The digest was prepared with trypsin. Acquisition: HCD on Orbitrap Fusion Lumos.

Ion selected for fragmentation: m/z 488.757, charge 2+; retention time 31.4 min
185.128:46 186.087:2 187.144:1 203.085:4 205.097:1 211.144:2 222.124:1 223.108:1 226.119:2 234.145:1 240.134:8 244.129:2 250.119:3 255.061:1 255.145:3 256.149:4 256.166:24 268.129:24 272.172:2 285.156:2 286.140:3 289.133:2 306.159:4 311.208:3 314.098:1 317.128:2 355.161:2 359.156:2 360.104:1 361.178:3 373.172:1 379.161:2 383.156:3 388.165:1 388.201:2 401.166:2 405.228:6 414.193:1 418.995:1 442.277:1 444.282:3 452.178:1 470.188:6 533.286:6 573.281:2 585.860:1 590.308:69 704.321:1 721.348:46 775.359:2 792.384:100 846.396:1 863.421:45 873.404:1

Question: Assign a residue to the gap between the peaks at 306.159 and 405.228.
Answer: A residue mass of 99.068, that of valine (V), matches the observed gap of 99.069.

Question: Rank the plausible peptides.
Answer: LAAMGQVMR
Confidence: high, 99%

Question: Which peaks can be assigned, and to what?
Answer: 185.128 -> b2; 186.087 -> internal GQ; 203.085 -> internal AM; 256.166 -> b3; 285.156 -> internal GQV; 289.133 -> y2-17; 306.159 -> y2; 317.128 -> internal MGQ; 361.178 -> y6^2+; 388.165 -> internal AMGQ; 388.201 -> y3-17; 405.228 -> y3; 533.286 -> y4; 573.281 -> y5-17; 590.308 -> y5; 704.321 -> y6-17; 721.348 -> y6; 775.359 -> y7-17; 792.384 -> y7; 846.396 -> y8-17; 863.421 -> y8

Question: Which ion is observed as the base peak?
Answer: You are looking at y7 at m/z 792.384, which corresponds to the last 7 residues (AMGQVMR), charge 1+.

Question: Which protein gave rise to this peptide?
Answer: Mitochondrial import receptor subunit-like protein (CTHT_0062880, G0SE88, Chaetomium thermophilum), residues 609 to 617.